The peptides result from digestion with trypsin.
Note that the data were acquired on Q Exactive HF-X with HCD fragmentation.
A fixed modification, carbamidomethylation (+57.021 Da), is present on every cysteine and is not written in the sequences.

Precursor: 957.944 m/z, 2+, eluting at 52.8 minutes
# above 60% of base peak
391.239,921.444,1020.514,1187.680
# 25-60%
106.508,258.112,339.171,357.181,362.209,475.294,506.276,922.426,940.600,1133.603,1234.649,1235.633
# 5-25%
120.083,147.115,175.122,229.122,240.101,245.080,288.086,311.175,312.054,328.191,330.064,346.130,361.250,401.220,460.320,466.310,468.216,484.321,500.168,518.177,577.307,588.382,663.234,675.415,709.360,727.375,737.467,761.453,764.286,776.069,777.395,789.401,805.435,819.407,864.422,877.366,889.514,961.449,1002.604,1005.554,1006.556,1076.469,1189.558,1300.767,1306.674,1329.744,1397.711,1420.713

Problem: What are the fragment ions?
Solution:
- y1 +K, 147.115
- y3 +PF, 391.239
- y5 +AD, 577.307
- y7 +AE, 777.395
- y8 +S, 864.422
- y9 +G, 921.444
- y10 +V, 1020.514
- y11 +I, 1133.603
- y12 +T, 1234.649
- y13 +Y, 1397.711
- b3 +GDD, 288.086
- b5 +ET, 518.177
- b5-18, 500.168
- b6-18, 663.234
- b7-18, 764.286
- b8-18, 877.366
- int DET, 346.130
- F immonium, 120.083

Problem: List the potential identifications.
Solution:
1) GDDETYTIVGSAEADPFK: 0.99
Probably co-isolated: VIDVNNALDGDGPFSPER (2+, m/z 957.98): y1 175.122, b3 328.191, y3 401.220, y7 789.401, y9 961.449, y11 1189.558